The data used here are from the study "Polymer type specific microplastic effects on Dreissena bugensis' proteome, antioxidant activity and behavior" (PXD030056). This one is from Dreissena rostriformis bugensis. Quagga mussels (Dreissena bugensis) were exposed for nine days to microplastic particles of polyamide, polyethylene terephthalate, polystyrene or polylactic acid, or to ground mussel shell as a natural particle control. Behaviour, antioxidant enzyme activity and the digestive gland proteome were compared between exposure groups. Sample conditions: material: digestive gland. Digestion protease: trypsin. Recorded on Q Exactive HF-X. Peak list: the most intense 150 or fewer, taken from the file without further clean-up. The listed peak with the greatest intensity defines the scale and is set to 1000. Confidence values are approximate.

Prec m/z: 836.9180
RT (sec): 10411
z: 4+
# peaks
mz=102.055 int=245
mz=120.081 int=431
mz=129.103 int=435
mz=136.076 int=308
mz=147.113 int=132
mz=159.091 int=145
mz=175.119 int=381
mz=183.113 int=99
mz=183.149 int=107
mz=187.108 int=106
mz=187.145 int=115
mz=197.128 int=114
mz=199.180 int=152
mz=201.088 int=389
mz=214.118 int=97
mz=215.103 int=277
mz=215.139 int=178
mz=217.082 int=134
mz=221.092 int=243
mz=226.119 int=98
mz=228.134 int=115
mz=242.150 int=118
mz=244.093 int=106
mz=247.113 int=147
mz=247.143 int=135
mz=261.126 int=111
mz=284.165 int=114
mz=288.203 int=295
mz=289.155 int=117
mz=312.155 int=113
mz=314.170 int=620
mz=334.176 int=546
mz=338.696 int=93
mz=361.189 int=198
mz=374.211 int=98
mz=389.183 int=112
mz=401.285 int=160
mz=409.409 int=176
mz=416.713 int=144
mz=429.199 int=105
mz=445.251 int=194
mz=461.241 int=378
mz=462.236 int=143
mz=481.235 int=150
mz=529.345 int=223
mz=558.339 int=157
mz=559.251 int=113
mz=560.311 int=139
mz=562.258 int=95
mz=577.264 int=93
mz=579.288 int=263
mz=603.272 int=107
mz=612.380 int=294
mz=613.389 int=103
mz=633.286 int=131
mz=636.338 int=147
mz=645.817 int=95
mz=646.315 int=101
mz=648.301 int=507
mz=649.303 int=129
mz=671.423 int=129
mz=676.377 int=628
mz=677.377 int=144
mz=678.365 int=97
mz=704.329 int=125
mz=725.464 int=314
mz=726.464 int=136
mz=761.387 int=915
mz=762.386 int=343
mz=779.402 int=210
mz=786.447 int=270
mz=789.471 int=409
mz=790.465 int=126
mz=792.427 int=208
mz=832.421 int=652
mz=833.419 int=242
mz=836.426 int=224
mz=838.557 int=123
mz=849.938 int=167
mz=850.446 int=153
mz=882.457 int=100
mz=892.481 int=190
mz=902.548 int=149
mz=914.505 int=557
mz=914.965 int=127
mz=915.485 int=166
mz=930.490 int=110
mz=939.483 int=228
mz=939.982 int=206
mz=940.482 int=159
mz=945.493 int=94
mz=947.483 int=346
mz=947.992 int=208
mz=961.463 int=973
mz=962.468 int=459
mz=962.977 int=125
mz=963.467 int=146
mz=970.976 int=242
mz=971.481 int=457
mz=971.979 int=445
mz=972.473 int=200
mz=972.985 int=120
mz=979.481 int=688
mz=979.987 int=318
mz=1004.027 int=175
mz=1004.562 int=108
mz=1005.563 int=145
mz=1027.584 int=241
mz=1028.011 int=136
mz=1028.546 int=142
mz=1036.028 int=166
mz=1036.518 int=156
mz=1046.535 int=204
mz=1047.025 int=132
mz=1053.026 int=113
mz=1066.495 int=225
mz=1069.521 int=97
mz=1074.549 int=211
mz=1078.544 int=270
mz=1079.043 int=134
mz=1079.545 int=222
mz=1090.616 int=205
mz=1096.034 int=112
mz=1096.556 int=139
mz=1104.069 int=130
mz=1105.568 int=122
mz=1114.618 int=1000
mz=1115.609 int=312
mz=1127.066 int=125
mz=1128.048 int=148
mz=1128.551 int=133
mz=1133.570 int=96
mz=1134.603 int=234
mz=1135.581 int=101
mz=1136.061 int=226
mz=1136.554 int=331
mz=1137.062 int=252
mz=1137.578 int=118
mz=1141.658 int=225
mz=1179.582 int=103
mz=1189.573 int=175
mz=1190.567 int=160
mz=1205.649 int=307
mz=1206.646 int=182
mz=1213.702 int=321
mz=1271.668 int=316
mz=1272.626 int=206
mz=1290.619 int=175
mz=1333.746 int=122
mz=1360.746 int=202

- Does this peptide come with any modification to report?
  Yes, as follows: oxidation on M25.

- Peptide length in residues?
  Length: 29 residues.

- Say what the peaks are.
  175.119 [y1], 288.203 [y2], 401.285 [y3], 529.345 [y4], 676.377 [y5], 338.696 [y5++], 789.471 [y6], 902.548 [y7], 1090.616 [y9], 1205.649 [y10], 1333.746 [y11], 445.251 [y11+++], 792.427 [y13++], 849.938 [y14++], 971.481 [y16++], 1028.011 [y17++], 1078.544 [y18++], 1136.061 [y19++], 462.236 [b4], 577.264 [b5], 648.301 [b6], 761.387 [b7], 832.421 [b8], 416.713 [b8++], 961.463 [b9], 481.235 [b9++], 1074.549 [b10], 1189.573 [b11], 1290.619 [b12], 645.817 [b12++], 612.380 [y5-CH4SO], 725.464 [y6-CH4SO], 1141.658 [y10-CH4SO], 939.483 [y16-CH4SO++], 1104.069 [y19-CH4SO++], 1127.066 [y19-H2O++], 183.113 [b2-NH3], 559.251 [b5-H2O], 1272.626 [b12-H2O], 314.170 [int. IAE], 374.211 [int. LIM(ox)], 389.183 [int. IM(ox)Q], 429.199 [int. AELD], 102.055 [imm(E)], 120.081 [imm(F)], 136.076 [imm(Y)], 613.389 [y5-CH4SO M+1], 646.315 [b12++ M+1], 649.303 [b6 M+1], 677.377 [y5 M+1], 726.464 [y6-CH4SO M+1], 762.386 [b7 M+1], 833.419 [b8 M+1], 850.446 [y14++ M+1], 939.982 [y16-CH4SO++ M+1], 940.482 [y16-CH4SO++ M+2], 962.468 [b9 M+1], 963.467 [b9 M+2], 971.979 [y16++ M+1], 972.473 [y16++ M+2], 1079.043 [y18++ M+1], 1079.545 [y18++ M+2], 1136.554 [y19++ M+1], 1137.062 [y19++ M+2], 1190.567 [b11 M+1], 1206.646 [y10 M+1]

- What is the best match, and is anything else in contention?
  KAFDDAIAELDTLNEDSYKDSTLIM(ox)QLLR
Est. probability: 0.99
Also possible: none

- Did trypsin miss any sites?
  The missed-cleavage count is 2, with no cut after K1 and K19.

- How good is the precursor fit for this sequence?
  The error is -1.9 ppm, given a calculated m/z of 836.9196.